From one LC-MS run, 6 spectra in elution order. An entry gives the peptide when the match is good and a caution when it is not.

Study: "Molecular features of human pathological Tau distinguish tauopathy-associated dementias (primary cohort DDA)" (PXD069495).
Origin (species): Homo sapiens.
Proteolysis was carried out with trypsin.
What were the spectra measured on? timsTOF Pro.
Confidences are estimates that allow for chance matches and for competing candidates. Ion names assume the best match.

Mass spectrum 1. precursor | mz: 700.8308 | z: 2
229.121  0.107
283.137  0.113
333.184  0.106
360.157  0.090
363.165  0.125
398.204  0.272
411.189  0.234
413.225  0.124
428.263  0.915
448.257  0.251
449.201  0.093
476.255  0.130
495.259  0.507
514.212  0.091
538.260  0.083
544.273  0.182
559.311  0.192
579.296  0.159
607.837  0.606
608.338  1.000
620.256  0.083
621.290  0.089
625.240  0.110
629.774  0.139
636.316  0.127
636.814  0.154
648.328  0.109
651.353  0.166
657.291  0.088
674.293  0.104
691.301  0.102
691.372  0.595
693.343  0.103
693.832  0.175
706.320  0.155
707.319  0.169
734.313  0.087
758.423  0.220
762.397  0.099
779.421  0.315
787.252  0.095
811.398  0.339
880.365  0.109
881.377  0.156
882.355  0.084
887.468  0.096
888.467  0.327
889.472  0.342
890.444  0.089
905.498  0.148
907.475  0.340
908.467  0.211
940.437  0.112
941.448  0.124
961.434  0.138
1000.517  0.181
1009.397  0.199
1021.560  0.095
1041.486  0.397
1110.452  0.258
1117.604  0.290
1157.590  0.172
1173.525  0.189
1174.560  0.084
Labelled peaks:
- y6, 648.328
- y7, 811.398
- y8, 940.437
- y9, 1041.486
- b2, 229.121
- b3, 360.157
- y8 isotope, 941.448
Suggested sequence: EVMTEYNATQSK
Estimated confidence: 75%
Other possibilities: -

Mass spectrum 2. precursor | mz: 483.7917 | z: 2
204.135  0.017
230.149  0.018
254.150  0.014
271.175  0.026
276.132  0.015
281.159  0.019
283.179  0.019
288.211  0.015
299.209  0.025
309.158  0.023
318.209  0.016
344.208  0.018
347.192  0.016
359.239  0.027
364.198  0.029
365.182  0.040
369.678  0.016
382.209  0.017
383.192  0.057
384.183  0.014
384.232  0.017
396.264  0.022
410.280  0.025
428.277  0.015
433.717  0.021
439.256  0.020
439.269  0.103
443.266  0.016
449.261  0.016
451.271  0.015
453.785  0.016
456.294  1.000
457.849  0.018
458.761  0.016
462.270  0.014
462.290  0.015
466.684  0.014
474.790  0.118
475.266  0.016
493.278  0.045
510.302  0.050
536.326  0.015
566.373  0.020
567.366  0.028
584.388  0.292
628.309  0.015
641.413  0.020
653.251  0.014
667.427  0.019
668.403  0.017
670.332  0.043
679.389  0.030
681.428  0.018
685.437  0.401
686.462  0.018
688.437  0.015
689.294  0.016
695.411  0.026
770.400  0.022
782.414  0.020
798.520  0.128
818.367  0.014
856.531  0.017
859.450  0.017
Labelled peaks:
- y3, 359.239
- y4, 456.294
- y5, 584.388
- y6, 641.413
- b4, 383.192
- y4-NH3, 439.269
- y5-NH3, 567.366
- b4-H2O, 365.182
- b5-H2O, 493.278
- p-H2O²⁺, 474.790
- internal PGK, 283.179
Suggested sequence: DLPGKPLAR
Estimated confidence: 95%
Other possibilities: -

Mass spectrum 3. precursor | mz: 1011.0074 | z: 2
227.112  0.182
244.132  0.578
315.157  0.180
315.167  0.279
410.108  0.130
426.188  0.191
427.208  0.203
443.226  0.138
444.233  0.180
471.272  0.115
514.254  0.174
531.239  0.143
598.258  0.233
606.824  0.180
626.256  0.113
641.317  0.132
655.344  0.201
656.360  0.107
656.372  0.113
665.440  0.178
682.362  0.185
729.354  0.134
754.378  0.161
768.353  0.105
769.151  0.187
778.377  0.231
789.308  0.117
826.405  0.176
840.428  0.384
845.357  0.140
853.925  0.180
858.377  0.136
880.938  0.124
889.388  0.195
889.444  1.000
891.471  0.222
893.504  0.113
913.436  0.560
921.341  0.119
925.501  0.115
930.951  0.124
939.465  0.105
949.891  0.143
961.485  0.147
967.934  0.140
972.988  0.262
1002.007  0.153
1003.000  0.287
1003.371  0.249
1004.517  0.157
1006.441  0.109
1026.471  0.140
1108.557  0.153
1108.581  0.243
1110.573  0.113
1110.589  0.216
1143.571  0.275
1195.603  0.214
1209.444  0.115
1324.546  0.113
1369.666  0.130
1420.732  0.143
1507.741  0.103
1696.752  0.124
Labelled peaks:
- y2, 244.132
- y3, 315.167
- y4, 443.226
- y5, 514.254
- y7, 729.354
- y8, 826.405
- y9, 913.436
- b5, 471.272
- b7, 655.344
- b12, 1108.581
- b13, 1195.603
- b15, 1420.732
- b16, 1507.741
- b16²⁺, 754.378
- b18²⁺, 853.925
- b19²⁺, 889.444
- b19-NH3²⁺, 880.938
- p-H2O²⁺, 1002.007
Suggested sequence: RVASGPSPGEGISPQSAQAPQ
Estimated confidence: 99%
Other possibilities: -

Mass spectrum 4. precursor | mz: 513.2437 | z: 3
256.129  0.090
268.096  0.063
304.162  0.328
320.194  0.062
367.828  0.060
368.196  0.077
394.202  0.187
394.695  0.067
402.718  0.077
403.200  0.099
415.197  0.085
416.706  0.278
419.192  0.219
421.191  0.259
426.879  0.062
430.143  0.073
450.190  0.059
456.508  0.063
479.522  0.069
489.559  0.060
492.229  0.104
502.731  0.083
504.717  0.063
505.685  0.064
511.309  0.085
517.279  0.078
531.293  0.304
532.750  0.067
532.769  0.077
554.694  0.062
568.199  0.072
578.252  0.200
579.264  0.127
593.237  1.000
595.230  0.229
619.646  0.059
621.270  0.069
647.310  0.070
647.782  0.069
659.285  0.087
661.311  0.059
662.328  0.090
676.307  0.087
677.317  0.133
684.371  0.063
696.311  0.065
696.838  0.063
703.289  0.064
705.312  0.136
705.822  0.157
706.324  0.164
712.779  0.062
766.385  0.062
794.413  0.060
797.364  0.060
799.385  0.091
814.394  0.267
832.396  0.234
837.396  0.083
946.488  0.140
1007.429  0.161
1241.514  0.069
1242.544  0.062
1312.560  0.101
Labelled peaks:
- y2, 304.162
- y3, 419.192
- y4, 593.237
- y5, 706.324
- y8, 1007.429
- y10, 1241.514
- y10²⁺, 621.270
- y11, 1312.560
- y12²⁺, 705.312
- b5, 531.293
- b6, 662.328
- b8, 832.396
- b8²⁺, 416.706
- y11-H2O²⁺, 647.782
- y12-H2O²⁺, 696.311
- b8-H2O, 814.394
- internal PAS, 256.129
- internal PASF, 403.200
Suggested sequence: KPASFMT[Dehydrated]SIC[Propionamide]DER
Estimated confidence: 55%
Other possibilities: KPASFMTS[Dehydrated]IC[Propionamide]DER 35%
Too few site-determining ions to place the modification firmly.

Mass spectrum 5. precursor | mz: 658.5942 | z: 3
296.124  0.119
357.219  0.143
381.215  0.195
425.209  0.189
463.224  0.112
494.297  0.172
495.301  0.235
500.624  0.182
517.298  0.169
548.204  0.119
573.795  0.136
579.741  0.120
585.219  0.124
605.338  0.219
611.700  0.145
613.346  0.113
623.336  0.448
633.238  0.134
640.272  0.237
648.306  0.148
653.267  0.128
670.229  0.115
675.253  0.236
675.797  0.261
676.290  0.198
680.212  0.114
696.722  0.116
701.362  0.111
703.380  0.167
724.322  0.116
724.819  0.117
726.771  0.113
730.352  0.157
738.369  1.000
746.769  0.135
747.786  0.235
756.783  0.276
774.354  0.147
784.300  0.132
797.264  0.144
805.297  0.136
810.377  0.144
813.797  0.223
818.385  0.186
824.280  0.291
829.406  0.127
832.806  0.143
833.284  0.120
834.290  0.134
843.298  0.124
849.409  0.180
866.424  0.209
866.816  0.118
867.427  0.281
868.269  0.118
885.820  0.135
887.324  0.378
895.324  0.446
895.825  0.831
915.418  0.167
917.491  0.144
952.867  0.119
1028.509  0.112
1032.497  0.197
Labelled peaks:
- y3, 381.215
- y4, 494.297
- y5, 623.336
- y6, 738.369
- y7, 866.424
- y13²⁺, 813.797
- y14²⁺, 895.324
- b4, 463.224
- y5-H2O, 605.338
- y7-NH3, 849.409
- y7-NH3²⁺, 425.209
- y14²⁺ isotope, 895.825
Suggested sequence: ALYDYDGQEQDELSFK with an iron(III) ion in place of three protons (+52.911 Da) (unlocalised)
Estimated confidence: 90%
Other possibilities: -

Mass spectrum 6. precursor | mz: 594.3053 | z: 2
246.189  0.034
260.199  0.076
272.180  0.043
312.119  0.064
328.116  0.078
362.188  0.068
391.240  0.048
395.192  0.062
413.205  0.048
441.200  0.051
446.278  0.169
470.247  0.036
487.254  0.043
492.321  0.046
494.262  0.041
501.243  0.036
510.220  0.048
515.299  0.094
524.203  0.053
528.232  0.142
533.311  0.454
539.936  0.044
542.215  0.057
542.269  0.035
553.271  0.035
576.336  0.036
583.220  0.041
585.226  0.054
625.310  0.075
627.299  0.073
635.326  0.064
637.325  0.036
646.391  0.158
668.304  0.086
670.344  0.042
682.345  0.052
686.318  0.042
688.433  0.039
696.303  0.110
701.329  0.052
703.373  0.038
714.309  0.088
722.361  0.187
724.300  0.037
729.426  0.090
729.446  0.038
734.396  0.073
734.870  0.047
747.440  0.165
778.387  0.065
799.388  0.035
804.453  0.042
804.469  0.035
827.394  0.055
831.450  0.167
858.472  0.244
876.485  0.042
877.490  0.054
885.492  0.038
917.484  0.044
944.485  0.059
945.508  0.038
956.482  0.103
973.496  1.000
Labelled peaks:
- y2, 260.199
- y3, 446.278
- y4, 533.311
- y5, 646.391
- y6, 747.440
- y7, 876.485
- y8, 973.496
- y8²⁺, 487.254
- b3, 312.119
- b5, 542.215
- y4-H2O, 515.299
- y6-H2O, 729.426
- y7-H2O, 858.472
- y8-NH3, 956.482
- b5-H2O, 524.203
- internal D[Dehydrated]ET, 328.116
- internal D[Dehydrated]ETI, 441.200
Suggested sequence: DVD[Dehydrated]ETISWIK
Estimated confidence: 85%
Other possibilities: -